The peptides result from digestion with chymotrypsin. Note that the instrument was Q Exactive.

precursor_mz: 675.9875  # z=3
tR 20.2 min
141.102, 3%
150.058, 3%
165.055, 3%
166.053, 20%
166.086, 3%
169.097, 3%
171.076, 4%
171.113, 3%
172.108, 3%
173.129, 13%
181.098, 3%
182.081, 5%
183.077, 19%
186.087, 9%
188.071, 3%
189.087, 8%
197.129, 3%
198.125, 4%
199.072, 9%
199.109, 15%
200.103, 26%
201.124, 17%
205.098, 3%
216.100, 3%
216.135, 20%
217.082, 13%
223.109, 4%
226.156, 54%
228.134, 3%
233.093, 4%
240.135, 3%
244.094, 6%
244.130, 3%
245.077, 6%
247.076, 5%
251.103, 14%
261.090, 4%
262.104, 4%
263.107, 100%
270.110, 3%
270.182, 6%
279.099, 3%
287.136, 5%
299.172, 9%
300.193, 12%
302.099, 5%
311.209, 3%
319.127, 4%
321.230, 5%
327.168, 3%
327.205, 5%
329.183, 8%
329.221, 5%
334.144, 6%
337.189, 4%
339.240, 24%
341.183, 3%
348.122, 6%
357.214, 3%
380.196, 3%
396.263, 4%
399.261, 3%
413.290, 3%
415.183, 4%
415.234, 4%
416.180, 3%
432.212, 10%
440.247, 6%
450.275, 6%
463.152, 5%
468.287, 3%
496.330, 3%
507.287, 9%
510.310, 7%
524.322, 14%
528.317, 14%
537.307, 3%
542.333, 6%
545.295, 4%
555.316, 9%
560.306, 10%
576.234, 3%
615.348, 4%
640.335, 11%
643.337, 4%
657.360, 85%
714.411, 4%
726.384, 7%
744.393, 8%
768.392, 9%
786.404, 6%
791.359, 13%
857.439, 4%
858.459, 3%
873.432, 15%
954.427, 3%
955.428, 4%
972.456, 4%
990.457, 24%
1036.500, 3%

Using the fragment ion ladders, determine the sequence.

The uncharged mass of the precursor at m/z 675.9875 (3+) is 2024.941 Da.

Reading the y ions from the C-terminus, with water plus a proton (19.018) as the start:
y2 262.104: +243.086 = a gap that may be D + Q, or E + N, or G + W (this step gives no order)
y3 319.127: +57.023 = G
y4 432.212: +113.085 = L/I
y5 560.306: +128.094 = K
y6 657.360: +97.054 = P
y7 786.404: +129.044 = E
y8 873.432: +87.028 = S
y9 1036.500: +163.068 = Y
From the last y ion to the intact peptide (MH+): 989.45 = a gap, left open

b ladder, starting at 1.007 for a proton, read from the N-terminus:
b2 200.103: +199.096 = a gap that may be A + Q (this step gives no order)
b3 287.136: +87.033 = S
b4 415.234: +128.098 = K
b5 528.317: +113.083 = L/I
b6 615.348: +87.031 = S
b7 744.393: +129.045 = E
b9 990.457: +246.064 = a gap that may be D + M (this step gives no order)

Result: [199.096 Da]SKLSE[246.064 Da]YSEPKLG[243.086 Da], incomplete where a mass is shown. Leu and Ile weigh the same, so both are written L.

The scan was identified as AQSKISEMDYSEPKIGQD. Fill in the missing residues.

199.096 Da is AQ, whose residues add up to 199.096.
246.064 Da is MD, whose residues add up to 246.067.
243.086 Da is QD, whose residues add up to 243.086.
Its calculated mass is 2024.936 Da, and the precursor gives 2024.941.

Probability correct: 99%
Fragment annotation: a2 172.108, b2-NH3 183.077, b2 200.103, y2-H2O 244.094, y2-NH3 245.077, y2 262.104, b3-NH3 270.110, b3 287.136, b6-H2O++ 299.172, y3-NH3 302.099, internal SKI-H2O 311.209, y3 319.127, y6++ 329.183, internal SKI 329.221, internal PKI 339.240, internal SEM 348.122, internal PKIG 396.263, y4-NH3 415.183, b4 415.234, y4 432.212, internal SEMD 463.152, internal EPKI 468.287, b5-H2O 510.310, internal PKIGQ 524.322, b5 528.317, y5 560.306, b6 615.348, y6-NH3 640.335, y6 657.360, b7-H2O 726.384, b7 744.393, y7-H2O 768.392, y7 786.404, y8 873.432, b9-H2O 972.456, b9 990.457, y9 1036.500